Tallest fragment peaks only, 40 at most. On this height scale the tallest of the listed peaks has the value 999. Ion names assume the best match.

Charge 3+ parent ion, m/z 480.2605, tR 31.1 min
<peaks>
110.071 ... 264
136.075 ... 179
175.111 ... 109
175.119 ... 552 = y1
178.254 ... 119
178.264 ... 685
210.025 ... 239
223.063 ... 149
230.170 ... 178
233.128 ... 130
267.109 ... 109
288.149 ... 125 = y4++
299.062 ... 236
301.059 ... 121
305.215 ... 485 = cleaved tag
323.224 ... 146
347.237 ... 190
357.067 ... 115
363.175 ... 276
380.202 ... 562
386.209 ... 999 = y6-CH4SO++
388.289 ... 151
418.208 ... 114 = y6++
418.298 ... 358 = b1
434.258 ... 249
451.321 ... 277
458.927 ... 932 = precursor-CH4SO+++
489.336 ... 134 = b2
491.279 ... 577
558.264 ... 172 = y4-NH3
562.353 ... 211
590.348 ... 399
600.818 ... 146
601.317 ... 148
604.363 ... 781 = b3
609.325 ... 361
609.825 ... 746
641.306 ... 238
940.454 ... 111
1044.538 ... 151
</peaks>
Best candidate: [TMTpro]-LADLM[Oxidation]ERDR
Assignment confidence: 99%
Chemical formula: C53[13C]7H104N16[15N]2O20S
Calculated monoisotopic mass: 1437.7571 Da
Mass error: +1.8 ppm
Explained intensity: 38%
Cleavages seen: 5 of 8
Observed mass: 1437.760 Da
Stretches of unproven order: L4-M5, E6-D8

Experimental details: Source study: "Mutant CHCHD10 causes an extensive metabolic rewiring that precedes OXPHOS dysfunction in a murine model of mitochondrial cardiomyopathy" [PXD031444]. Sample from Mus musculus. Conditions of this sample: material: heart. Peptides were generated by digestion with trypsin. Setup: Orbitrap Fusion Lumos, HCD.